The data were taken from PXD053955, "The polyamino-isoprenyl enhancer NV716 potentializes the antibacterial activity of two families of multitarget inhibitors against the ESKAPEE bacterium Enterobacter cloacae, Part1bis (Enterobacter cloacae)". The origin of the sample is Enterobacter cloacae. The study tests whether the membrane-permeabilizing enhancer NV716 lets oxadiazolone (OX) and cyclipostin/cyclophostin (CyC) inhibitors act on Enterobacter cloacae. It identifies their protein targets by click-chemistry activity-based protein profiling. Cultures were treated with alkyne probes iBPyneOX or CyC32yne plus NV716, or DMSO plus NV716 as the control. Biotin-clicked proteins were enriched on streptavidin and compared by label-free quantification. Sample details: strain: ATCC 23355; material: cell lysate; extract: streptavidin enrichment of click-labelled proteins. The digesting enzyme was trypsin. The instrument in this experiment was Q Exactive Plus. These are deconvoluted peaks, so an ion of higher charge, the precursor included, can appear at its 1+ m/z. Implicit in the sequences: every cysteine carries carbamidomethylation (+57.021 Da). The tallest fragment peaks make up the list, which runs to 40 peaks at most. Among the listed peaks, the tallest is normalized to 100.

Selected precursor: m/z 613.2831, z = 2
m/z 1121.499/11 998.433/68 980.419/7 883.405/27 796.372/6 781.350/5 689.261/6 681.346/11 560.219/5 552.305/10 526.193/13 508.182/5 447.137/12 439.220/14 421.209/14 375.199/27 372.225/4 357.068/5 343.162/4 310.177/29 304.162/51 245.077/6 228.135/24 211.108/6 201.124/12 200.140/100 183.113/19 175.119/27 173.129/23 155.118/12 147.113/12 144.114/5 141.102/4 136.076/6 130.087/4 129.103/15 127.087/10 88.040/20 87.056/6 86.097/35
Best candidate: NLDSDEIEYK (prob. 0.99)
Mods: none
Molecular formula: C52H80N12O22
Calculated mass: 1224.5510 Da
Error: +0.5 ppm
Matched intensity: 64%
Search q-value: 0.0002
Order not shown by the fragments: N1-L2
Ion assignments: 147.113 y1, 310.177 y2, 439.220 y3, 552.305 y4, 681.346 y5, 796.372 y6, 883.405 y7, 998.433 y8, 228.135 b2, 343.162 b3, 129.103 y1-18, 130.087 y1-17, 421.209 y3-18, 980.419 y8-18, 211.108 b2-17, 87.056 a1, 200.140 a2, 245.077 internal DE, 447.137 internal DSDE, 86.097 immonium L/I, 88.040 immonium D, 136.076 immonium Y